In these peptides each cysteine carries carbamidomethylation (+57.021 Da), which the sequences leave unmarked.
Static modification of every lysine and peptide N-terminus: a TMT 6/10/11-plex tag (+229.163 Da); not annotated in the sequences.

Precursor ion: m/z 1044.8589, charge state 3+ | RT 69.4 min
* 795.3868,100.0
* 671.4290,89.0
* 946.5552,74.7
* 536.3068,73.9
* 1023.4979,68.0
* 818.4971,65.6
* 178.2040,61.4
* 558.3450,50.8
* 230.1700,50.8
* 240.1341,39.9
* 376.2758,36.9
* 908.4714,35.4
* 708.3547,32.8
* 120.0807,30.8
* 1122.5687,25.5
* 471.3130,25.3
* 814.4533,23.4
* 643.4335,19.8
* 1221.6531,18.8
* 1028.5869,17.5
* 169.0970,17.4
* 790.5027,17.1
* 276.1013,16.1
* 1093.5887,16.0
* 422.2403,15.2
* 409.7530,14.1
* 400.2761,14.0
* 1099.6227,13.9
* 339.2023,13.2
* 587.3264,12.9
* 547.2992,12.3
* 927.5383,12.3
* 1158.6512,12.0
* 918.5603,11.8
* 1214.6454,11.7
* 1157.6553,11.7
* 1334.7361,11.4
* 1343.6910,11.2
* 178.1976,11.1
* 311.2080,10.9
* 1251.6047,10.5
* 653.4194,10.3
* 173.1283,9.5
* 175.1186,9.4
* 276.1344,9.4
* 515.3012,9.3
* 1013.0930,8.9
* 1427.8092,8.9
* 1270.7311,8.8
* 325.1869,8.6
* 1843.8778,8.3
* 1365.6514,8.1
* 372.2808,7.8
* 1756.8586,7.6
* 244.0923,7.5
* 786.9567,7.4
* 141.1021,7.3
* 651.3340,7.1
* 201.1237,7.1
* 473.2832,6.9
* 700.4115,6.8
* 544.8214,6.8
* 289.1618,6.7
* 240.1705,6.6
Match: GLASLFQM(ox)QLSSGTTNEVDISGDCK
Certainty: 99%
Modifications: oxidation on M8 | Formula: C126[13C]8H220N32[15N]2O47S2 | Error: +0.9 ppm | Explained intensity: 71% | Cleavages seen: 19 of 24 | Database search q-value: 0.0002 | Protein's organism: Mus musculus
Peak identities:
376.2758	y1
536.3068	y2
651.3340	y3
708.3547	y4
795.3868	y5
908.4714	y6
1023.4979	y7
1122.5687	y8
1251.6047	y9
1365.6514	y10
400.2761	b2
471.3130	b3
558.3450	b4
671.4290	b5
818.4971	b6
946.5552	b7
1093.5887	b8
1221.6531	b9
1334.7361	b10
653.4194	b5-18
1157.6553	b9-64
1270.7311	b10-64
372.2808	a2
643.4335	a5
790.5027	a6
918.5603	a7
173.1283	internal-SL-28
201.1237	internal-SL
244.0923	internal-NE
276.1013	internal-QM(ox)
276.1344	internal-FQ
120.0807	F immonium
230.1700	whole tag
1158.6512	b9-64 iso1

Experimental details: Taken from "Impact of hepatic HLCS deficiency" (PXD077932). organism=Mus musculus. Recorded for this sample: run type: fraction series; material: liver; genotype: Hlcs floxed; time: 24 h fasted; tmt mix: eGFP-injected control and iCre-injected Hlcs liver knockout; fraction: 11. The digest was prepared with trypsin. Fragmentation was carried out by HCD, with Orbitrap Fusion Lumos as the instrument.